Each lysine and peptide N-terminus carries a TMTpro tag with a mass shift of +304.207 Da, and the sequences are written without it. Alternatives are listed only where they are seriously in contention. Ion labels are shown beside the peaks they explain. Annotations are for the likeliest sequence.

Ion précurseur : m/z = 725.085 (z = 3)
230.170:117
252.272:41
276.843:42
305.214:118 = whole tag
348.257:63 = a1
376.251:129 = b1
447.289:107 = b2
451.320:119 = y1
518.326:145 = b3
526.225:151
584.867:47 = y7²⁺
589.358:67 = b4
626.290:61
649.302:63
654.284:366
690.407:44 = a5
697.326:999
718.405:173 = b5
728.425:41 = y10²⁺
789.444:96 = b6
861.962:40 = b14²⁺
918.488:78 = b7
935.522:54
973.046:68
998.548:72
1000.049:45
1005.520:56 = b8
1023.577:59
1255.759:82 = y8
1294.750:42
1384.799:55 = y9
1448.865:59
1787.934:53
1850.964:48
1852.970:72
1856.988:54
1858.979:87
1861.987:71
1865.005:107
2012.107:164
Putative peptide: AAAAEAESGGGGGKK
Estimated confidence: very high, 99%
Formula: C74[13C]21H160N20[15N]6O30; Monoisotopic mass: 2172.2320 Da; Protein: Myosin-1 (Myh1, Q5SX40); Position in protein: 628-642; Order not shown by the fragments: G9-K14

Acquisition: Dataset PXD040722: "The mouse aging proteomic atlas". The sample analysed here came from Mus musculus. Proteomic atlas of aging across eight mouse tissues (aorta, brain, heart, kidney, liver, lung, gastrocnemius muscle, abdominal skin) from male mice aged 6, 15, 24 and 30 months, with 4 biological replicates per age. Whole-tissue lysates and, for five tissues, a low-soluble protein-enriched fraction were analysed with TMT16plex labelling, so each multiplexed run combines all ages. Digest: trypsin. Instrument of acquisition: Orbitrap Fusion Lumos.